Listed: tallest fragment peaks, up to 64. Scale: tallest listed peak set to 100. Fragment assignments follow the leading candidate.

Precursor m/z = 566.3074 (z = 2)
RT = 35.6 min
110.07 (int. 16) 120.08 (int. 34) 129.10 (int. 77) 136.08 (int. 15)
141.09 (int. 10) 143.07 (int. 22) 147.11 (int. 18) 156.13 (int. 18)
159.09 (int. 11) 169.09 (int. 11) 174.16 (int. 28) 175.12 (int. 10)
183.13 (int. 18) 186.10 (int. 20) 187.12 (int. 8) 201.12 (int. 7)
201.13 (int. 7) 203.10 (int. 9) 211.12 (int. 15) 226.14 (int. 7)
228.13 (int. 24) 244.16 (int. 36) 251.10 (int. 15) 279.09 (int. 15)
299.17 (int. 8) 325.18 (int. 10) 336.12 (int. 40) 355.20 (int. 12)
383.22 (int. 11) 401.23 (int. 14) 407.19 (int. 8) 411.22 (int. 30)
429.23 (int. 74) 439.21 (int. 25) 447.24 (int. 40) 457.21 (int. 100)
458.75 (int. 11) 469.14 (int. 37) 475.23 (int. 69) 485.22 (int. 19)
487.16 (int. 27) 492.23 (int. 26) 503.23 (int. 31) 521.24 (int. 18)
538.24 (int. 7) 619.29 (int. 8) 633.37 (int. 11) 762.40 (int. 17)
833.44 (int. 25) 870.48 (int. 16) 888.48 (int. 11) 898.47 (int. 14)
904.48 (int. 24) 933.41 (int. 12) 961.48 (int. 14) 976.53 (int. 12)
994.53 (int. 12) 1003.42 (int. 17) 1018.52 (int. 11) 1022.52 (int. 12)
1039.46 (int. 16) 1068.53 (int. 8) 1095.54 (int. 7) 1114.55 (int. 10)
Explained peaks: 147.11 [y1 +K], 244.16 [y2 +P], 633.37 [y5 +FIE], 762.40 [y6 +E], 833.44 [y7 +A], 904.48 [y8 +A], 1018.52 [y9 +N], 228.13 [b2 +LN], 299.17 [b3 +A], 129.10 [y1-18], 355.20 [y3-18], 120.08 [imm. F]
Peptide candidates:
#1 LNAAEFIEPK - almost certain, 99%
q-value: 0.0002 | Precursor neutral mass: 1130.600 Da

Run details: Digest: trypsin.